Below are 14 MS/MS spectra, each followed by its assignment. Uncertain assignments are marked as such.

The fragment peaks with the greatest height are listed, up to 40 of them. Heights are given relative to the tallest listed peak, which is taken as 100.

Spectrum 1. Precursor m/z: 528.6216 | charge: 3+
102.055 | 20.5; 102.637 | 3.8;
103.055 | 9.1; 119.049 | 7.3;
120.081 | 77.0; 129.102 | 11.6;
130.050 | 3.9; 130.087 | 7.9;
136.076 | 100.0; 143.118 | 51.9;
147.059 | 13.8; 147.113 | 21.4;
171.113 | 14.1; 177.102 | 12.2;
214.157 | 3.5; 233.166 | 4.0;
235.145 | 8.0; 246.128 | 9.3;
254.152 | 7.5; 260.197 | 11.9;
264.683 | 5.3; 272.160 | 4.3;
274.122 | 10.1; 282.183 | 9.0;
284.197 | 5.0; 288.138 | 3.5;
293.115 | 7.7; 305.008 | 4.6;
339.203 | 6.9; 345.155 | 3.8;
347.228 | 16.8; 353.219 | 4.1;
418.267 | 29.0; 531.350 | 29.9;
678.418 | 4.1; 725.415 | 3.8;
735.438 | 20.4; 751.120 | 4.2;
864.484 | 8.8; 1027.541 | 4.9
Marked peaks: {"y1 +K": 147.11, "y2 +L": 260.20, "y3 +S": 347.23, "y4 +A": 418.27, "y5 +L": 531.35, "y6 +F": 678.42, "y7 +G": 735.44, "y8 +E": 864.48, "y9 +Y": 1027.54, "b2 +GL": 171.11, "b3 +L": 284.20, "y1-18": 129.10, "y1-17": 130.09, "a2": 143.12, "C[+71.0371]V-28 internal": 246.13, "LAS-18 internal": 254.15, "LAS internal": 272.16, "C[+71.0371]V internal": 274.12, "LC[+71.0371] internal": 288.14, "YE internal": 293.12, "Imm-E": 102.06, "Imm-F": 120.08, "Imm-Y": 136.08}
Potential peptides:
- GLLC[+71.0371]VYEGFLASLK | 0.90
Precursor neutral mass: 1582.843 Da

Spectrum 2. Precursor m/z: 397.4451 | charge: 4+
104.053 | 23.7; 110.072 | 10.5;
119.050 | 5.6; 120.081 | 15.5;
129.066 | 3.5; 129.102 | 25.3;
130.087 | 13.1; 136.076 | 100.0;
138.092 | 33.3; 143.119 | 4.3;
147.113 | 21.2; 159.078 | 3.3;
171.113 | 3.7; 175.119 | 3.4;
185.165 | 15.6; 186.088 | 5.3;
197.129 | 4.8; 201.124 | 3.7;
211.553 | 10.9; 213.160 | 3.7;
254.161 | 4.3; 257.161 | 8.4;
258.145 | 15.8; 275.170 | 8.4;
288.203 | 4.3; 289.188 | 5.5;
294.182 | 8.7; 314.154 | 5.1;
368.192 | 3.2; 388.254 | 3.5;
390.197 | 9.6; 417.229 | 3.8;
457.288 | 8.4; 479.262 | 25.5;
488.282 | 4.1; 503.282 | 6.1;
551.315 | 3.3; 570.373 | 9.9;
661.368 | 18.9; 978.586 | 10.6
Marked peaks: {"y1 +K": 147.11, "y2 +Q": 275.17, "y2^2": 138.09, "y3 +D": 390.20, "y4 +L": 503.28, "y1-18": 129.10, "y1-17": 130.09, "y2-18": 257.16, "y2-17": 258.15, "SA internal": 159.08, "Imm-H": 110.07, "Imm-Y": 136.08}
Potential peptides:
- KYHGNYSAYLDQK | 0.90
Share of listed intensity explained: 53%; Precursor neutral mass: 1585.751 Da

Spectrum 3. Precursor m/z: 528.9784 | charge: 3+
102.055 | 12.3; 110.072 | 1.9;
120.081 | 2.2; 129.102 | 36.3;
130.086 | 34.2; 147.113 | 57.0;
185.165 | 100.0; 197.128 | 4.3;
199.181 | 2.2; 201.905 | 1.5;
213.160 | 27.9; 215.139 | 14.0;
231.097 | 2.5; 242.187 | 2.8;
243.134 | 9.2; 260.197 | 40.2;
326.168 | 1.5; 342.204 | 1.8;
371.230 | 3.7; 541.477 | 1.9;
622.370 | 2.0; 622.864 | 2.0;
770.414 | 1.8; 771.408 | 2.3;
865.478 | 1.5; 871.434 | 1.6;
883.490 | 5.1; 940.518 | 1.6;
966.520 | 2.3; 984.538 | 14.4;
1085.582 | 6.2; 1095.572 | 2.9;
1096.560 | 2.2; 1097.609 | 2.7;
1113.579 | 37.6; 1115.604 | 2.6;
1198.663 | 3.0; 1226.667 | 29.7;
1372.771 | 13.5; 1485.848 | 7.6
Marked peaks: {"y1 +K": 147.11, "y2 +I": 260.20, "y10^2": 622.37, "y11 +E": 1372.77, "y12 +L": 1485.85, "b2 +VL": 213.16, "b3 +E": 342.20, "y1-18": 129.10, "y1-17": 130.09, "y2-18": 242.19, "y3-18": 371.23, "a2": 185.17, "LT-18 internal": 197.13, "LT internal": 215.14, "TE internal": 231.10, "LE internal": 243.13, "Imm-E": 102.06}
Potential peptides:
- VLEIIREELTEIK | 0.90
Share of listed intensity explained: 74%; Precursor neutral mass: 1583.913 Da

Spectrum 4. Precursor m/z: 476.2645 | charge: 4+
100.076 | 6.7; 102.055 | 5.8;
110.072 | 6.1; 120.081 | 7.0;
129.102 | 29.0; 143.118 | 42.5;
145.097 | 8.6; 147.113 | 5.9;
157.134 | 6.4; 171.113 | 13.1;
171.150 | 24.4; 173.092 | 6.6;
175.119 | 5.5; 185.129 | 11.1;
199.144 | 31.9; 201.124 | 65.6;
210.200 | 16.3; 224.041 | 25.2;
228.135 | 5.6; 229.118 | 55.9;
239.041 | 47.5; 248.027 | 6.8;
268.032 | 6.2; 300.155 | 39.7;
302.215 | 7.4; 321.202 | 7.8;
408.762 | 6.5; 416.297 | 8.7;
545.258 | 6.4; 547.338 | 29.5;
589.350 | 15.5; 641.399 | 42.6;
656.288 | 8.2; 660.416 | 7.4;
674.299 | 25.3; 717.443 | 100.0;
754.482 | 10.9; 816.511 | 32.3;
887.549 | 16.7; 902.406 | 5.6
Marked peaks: {"y1 +K": 147.11, "y3 +LR": 416.30, "y4 +M": 547.34, "y5 +I": 660.42, "y6 +G": 717.44, "y7 +V": 816.51, "y7^2": 408.76, "y8 +A": 887.55, "b2 +AT": 173.09, "b5 +KED": 545.26, "b6 +E": 674.30, "b8 +ID": 902.41, "y1-18": 129.10, "b6-18": 656.29, "a2": 145.10, "AVG internal": 228.14, "DLA internal": 300.16, "Imm-E": 102.06}
Potential peptides:
- ATKEDEIDLAVGIMLRK | 0.99
Share of listed intensity explained: 43%; Precursor neutral mass: 1901.029 Da

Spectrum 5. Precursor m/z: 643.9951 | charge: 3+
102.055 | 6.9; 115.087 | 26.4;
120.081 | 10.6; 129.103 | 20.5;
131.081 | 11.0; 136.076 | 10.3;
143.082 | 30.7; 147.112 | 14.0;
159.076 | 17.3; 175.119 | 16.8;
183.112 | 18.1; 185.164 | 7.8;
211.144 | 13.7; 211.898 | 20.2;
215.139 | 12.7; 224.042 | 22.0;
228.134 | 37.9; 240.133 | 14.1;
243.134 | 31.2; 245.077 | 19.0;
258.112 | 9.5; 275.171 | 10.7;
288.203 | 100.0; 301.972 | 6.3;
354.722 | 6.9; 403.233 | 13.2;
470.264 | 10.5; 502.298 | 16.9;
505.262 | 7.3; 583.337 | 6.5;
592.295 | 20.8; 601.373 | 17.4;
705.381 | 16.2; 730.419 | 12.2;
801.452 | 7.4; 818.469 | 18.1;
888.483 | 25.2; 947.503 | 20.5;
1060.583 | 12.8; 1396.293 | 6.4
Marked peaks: {"y1 +R": 175.12, "y2 +L": 288.20, "y3 +D": 403.23, "y4 +V": 502.30, "y5 +V": 601.37, "y6 +E": 730.42, "y7 +A": 801.45, "y8 +S": 888.48, "b2 +AA": 143.08, "b3 +D": 258.11, "a2": 115.09, "Imm-E": 102.06}
Potential peptides:
- AADELEKDGISAEVVDLR | 0.99
Share of listed intensity explained: 40%; Precursor neutral mass: 1928.963 Da

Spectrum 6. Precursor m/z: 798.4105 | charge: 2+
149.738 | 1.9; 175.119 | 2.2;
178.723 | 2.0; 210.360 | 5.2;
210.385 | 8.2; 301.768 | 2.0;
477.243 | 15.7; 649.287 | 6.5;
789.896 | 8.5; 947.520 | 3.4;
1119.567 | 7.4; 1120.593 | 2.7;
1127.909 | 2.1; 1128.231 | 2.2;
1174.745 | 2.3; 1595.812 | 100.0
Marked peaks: {"y1 +R": 175.12, "y5": 477.24, "y7 +GD": 649.29, "b8": 947.52, "b10 +GD": 1119.57, "precursor-17^2": 789.90, "precursor": 1595.81}
Potential peptides:
- RKVTVFTDGDGGTSR | 0.60
Precursor neutral mass: 1594.806 Da

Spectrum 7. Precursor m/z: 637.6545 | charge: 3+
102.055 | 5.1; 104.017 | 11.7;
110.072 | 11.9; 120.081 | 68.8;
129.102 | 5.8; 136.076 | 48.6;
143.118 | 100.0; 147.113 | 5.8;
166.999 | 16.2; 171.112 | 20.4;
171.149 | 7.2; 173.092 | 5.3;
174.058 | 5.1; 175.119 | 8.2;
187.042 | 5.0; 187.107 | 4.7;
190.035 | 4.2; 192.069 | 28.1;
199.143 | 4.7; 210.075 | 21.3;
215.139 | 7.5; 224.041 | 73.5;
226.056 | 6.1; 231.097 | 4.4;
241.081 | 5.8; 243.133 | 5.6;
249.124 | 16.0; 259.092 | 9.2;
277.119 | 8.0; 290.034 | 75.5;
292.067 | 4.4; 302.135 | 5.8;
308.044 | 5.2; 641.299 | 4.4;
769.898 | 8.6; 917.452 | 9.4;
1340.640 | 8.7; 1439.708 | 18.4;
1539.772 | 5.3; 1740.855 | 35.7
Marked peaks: {"y1 +R": 175.12, "y11": 1340.64, "y12 +V": 1439.71, "y13^2 +V": 769.90, "y15 +SD": 1740.86, "b2 +GI": 171.11, "a2": 143.12, "VV-28 internal": 171.15, "VV internal": 199.14, "SDV internal": 302.14, "Imm-H": 110.07, "Imm-F": 120.08, "Imm-Y": 136.08}
Potential peptides:
- GISDVVFDRGGYLYHGR | 0.90
Share of listed intensity explained: 49%; Precursor neutral mass: 1909.942 Da

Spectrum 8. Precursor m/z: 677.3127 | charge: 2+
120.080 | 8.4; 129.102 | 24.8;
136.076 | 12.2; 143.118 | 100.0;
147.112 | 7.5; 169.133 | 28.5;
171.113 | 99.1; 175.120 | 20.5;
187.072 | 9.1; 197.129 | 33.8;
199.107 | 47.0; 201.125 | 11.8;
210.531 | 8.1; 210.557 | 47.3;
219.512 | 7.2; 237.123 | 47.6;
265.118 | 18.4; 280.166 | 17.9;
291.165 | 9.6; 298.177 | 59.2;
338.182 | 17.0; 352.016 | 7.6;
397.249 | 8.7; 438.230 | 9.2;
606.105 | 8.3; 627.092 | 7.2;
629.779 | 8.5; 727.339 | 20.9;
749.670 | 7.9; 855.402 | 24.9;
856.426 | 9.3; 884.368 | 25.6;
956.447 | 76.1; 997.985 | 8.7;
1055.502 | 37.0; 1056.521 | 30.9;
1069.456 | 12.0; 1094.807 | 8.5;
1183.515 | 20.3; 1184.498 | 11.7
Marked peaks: {"y1 +K": 147.11, "y3 +SG": 291.17, "y4 +F": 438.23, "y8": 884.37, "y11 +ADL": 1183.52, "b2 +AV": 171.11, "y1-18": 129.10, "a2": 143.12, "Imm-F": 120.08}
Potential peptides:
- AVADLDDSEFSGK | 0.90
Share of listed intensity explained: 31%; Precursor neutral mass: 1352.611 Da

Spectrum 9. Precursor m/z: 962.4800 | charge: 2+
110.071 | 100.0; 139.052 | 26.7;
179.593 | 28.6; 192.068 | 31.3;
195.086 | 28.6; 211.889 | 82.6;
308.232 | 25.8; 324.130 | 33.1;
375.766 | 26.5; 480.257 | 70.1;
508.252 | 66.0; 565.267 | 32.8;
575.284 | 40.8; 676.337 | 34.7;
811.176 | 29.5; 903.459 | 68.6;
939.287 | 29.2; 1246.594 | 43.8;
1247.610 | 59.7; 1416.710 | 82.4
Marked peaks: {"y7": 575.28, "y8 +T": 676.34, "y10 +QV": 903.46, "y13 +DLD": 1246.59, "y15 +GI": 1416.71, "b5": 508.25, "b6 +G": 565.27, "a5": 480.26, "HG internal": 195.09, "GEH internal": 324.13, "Imm-H": 110.07}
Potential peptides:
- LAGEHGIDLDQVTGTGAGGR | 0.90
Share of listed intensity explained: 64%; Precursor neutral mass: 1922.945 Da

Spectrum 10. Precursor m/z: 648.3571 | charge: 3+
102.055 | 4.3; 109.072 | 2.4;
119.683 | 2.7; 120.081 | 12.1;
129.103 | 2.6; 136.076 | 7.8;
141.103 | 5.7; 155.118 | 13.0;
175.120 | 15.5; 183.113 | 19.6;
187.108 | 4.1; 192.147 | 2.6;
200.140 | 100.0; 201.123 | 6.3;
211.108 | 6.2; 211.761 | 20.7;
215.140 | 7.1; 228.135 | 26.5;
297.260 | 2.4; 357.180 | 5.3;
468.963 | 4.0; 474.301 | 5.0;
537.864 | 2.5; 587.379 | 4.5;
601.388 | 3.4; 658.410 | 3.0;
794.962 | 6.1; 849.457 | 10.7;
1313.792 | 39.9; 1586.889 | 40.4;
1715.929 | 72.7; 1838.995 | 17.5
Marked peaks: {"y1 +R": 175.12, "y4 +ISV": 474.30, "y12": 1313.79, "y15 +GTD": 1586.89, "y16 +E": 1715.93, "b2 +NL": 228.14, "b3 +E": 357.18, "y16-18^2": 849.46, "b2-17": 211.11, "a2": 200.14, "LS-18 internal": 183.11, "SV internal": 187.11, "LS internal": 201.12, "Imm-E": 102.06}
Potential peptides:
- NLEGTDIREGLSAIISVR | 0.90
Share of listed intensity explained: 75%; Precursor neutral mass: 1942.049 Da

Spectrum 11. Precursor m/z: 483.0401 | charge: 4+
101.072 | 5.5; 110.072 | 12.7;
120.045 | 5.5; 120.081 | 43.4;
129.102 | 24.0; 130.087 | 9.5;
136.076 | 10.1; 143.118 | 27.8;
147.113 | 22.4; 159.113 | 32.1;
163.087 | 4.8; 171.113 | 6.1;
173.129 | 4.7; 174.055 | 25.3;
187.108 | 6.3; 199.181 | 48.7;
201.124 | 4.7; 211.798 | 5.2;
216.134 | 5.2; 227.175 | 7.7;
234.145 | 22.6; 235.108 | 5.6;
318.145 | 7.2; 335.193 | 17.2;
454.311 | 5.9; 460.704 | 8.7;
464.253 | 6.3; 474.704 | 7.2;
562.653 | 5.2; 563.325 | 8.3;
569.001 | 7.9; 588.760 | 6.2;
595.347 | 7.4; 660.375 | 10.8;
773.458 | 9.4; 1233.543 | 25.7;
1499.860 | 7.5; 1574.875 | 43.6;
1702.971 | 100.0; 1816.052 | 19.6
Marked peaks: {"y1 +K": 147.11, "y2 +S": 234.15, "y15": 1702.97, "y16 +I": 1816.05, "b2 +LI": 227.18, "y1-18": 129.10, "y1-17": 130.09, "y2-18": 216.13, "y4-17^2": 187.11, "y13-17": 1499.86, "a2": 199.18, "IS-28 internal": 173.13, "IS internal": 201.12, "Imm-F": 120.08}
Potential peptides:
- LISVSLPRVRDFRGVSK | 0.90
Share of listed intensity explained: 51%; Precursor neutral mass: 1928.131 Da

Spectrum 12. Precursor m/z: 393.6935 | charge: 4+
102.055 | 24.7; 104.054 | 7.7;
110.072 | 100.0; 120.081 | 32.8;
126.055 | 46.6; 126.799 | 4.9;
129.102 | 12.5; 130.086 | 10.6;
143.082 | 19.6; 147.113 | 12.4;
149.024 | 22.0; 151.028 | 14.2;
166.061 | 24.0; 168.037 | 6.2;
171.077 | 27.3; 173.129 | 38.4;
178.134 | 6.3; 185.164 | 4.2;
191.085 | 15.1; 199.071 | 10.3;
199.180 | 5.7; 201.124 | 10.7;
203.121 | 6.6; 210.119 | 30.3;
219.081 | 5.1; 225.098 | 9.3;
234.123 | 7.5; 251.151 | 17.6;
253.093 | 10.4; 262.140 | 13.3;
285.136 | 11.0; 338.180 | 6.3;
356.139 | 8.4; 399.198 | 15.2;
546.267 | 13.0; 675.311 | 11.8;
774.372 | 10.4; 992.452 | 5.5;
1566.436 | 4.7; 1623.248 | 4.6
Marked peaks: {"y1 +K": 147.11, "y2 +D": 262.14, "y3 +H": 399.20, "y4 +F": 546.27, "y5 +E": 675.31, "y6 +V": 774.37, "y8 +SM": 992.45, "y1-18": 129.10, "y1-17": 130.09, "b2-18": 199.07, "a1": 102.06, "SI-28 internal": 173.13, "SM-28 internal": 191.09, "SI internal": 201.12, "SM internal": 219.08, "HS internal": 225.10, "IH internal": 251.15, "HD internal": 253.09, "FH internal": 285.14, "IHS internal": 338.18, "HSM internal": 356.14, "Imm-M": 104.05, "Imm-H": 110.07, "Imm-F": 120.08}
Potential peptides:
- ESIIHSMVEFHDK | 0.99
Share of listed intensity explained: 64%; Precursor neutral mass: 1570.745 Da

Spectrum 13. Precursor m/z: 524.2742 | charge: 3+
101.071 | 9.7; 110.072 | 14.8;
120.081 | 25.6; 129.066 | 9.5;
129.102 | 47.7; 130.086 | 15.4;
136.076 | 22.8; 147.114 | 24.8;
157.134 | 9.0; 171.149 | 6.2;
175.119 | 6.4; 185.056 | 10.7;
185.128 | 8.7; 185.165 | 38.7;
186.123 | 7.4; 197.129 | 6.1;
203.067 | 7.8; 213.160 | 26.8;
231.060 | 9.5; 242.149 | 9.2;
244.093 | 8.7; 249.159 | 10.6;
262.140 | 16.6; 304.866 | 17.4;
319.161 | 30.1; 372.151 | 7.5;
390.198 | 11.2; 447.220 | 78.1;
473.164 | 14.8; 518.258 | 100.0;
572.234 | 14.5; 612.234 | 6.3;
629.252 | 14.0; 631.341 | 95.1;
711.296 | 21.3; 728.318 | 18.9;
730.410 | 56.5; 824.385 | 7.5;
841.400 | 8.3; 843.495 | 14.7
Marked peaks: {"y1 +K": 147.11, "y2 +D": 262.14, "y3 +G": 319.16, "y4 +A": 390.20, "y5 +G": 447.22, "y6 +A": 518.26, "y7 +L": 631.34, "y8 +V": 730.41, "y9 +I": 843.50, "b2 +DD": 231.06, "b4 +QN": 473.16, "b5 +V": 572.23, "b6 +G": 629.25, "b7 +V": 728.32, "b8 +I": 841.40, "y1-18": 129.10, "y1-17": 130.09, "b7-17": 711.30, "b8-17": 824.39, "a2": 203.07, "AG internal": 129.07, "LA-28 internal": 157.13, "LA internal": 185.13, "VI-28 internal": 185.17, "VI internal": 213.16, "LAG internal": 242.15, "DQ internal": 244.09, "Imm-Q": 101.07}
Potential peptides:
- DDQNVGVIVLAGAGDK | 0.99
Share of listed intensity explained: 84%; Precursor neutral mass: 1569.801 Da

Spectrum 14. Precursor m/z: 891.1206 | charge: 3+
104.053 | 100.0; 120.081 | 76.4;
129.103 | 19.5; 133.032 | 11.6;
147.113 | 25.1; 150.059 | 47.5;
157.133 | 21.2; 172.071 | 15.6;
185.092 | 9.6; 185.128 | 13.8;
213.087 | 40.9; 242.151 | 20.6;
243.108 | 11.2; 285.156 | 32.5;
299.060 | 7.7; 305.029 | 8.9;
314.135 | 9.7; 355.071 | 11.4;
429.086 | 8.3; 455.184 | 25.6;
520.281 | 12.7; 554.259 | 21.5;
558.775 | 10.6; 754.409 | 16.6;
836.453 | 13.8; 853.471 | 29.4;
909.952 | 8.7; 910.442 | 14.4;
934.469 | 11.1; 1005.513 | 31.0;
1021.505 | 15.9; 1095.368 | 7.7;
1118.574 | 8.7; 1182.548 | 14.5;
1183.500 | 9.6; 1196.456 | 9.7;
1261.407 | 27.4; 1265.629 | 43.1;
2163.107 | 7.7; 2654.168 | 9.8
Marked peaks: {"y1 +K": 147.11, "y4 +EML": 520.28, "y7 +DWL": 934.47, "y8 +A": 1005.51, "y10 +M[Oxidation]L": 1265.63, "y15^2": 909.95, "b2 +NG": 172.07, "b3 +L": 285.16, "b7": 754.41, "b8 +V": 853.47, "y1-18": 129.10, "b8-17": 836.45, "LA-28 internal": 157.13, "PD-28 internal": 185.09, "LA internal": 185.13, "PD internal": 213.09, "QN internal": 243.11, "PDQNV internal": 554.26, "Imm-M": 104.05}
Potential peptides:
- NGLLEQVVPDQNVM[Oxidation]LADWLEMLK | 0.90
Share of listed intensity explained: 57%; Precursor neutral mass: 2670.340 Da

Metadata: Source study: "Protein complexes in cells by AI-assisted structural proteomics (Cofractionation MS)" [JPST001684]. The origin of the sample is Bacillus subtilis subsp. subtilis str. 168. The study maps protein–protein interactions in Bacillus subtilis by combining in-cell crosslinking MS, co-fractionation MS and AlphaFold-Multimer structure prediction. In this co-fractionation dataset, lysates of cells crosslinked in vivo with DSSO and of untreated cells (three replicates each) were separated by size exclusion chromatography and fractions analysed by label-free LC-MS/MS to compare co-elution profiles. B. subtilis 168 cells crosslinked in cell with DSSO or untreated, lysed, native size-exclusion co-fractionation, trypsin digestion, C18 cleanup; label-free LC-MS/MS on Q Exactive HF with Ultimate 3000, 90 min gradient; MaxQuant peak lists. Digestion: trypsin.